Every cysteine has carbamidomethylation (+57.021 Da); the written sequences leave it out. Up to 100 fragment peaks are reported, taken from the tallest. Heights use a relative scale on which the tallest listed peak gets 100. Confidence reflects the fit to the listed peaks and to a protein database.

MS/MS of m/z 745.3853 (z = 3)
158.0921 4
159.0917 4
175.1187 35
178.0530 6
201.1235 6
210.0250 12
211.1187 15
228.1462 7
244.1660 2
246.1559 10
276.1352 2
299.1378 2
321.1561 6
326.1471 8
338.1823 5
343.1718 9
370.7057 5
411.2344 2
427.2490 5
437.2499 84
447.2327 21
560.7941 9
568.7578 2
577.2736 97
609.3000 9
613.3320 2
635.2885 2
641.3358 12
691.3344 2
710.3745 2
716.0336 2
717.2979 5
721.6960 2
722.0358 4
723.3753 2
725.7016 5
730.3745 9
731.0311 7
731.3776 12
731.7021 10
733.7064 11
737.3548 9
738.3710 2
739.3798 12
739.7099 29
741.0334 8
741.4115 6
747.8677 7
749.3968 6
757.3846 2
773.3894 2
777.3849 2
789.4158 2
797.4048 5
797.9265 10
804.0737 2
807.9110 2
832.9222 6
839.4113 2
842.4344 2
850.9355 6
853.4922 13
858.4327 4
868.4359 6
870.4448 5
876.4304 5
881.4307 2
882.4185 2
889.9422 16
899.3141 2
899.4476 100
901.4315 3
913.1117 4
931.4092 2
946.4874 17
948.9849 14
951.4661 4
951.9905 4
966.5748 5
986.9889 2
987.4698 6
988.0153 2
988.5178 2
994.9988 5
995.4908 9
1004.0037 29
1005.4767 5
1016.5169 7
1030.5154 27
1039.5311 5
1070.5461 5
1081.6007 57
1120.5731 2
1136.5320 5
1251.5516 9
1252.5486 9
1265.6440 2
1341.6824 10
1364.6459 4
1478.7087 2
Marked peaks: 175.1187 -> y1 +R, 338.1823 -> y2 +Y, 437.2499 -> y3 +V, 609.3000 -> y5 +GD, 737.3548 -> y6 +Q, 447.2327 -> y7(2+) +R, 577.2736 -> y9(2+) +ME, 691.3344 -> y11(2+) +ID, 747.8677 -> y12(2+) +L, 797.4048 -> y13(2+) +V, 832.9222 -> y14(2+) +A, 889.9422 -> y15(2+) +N, 946.4874 -> y16(2+) +I, 1004.0037 -> y17(2+) +D, 228.1462 -> b2 +AR, 343.1718 -> b3 +D, 641.3358 -> b6 +INA, 370.7057 -> b7(2+) +V, 853.4922 -> b8 +L, 427.2490 -> b8(2+), 966.5748 -> b9 +I, 1081.6007 -> b10 +D, 1341.6824 -> b12 +ME, 749.3968 -> b13(2+) +R, 899.4476 -> b16(2+) +QGD, 948.9849 -> b17(2+) +V, 1030.5154 -> b18(2+) +Y, 158.0921 -> y1-NH3, 321.1561 -> y2-NH3, 876.4304 -> y7-NH3, 1005.4767 -> y8-NH3, 568.7578 -> y9-NH3(2+), 1251.5516 -> y10-NH3, 881.4307 -> y15-NH3(2+), 994.9988 -> y17-H2O(2+), 995.4908 -> y17-NH3(2+), 211.1187 -> b2-NH3, 326.1471 -> b3-NH3, 723.3753 -> b7-NH3, 739.3798 -> parent-H2O(3+), 739.7099 -> parent-NH3(3+), 1252.5486 -> y10-NH3+i
First choice: ARDINAVLIDMERQGDVYR
Match probability: 99%
Other contenders: none
Calculated monoisotopic mass: 2233.1273 Da | Precursor error: +3.0 ppm | Explained intensity: 74% | Backbone bonds with an ion: 15 of 18 | Protein match: Double-stranded RNA-specific adenosine deaminase (ADAR, P55265) | Location: 327-345 | Species: Homo sapiens | Residues the ladder does not order: A1-R2, M11-E12, G15-D16

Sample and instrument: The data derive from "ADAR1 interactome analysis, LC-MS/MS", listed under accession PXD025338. Taxonomy: Homo sapiens. Sample conditions: strain: HEK-293T; material: cells. Proteins were subjected to digestion with trypsin. The spectra come from Q Exactive, and fragmentation was by HCD.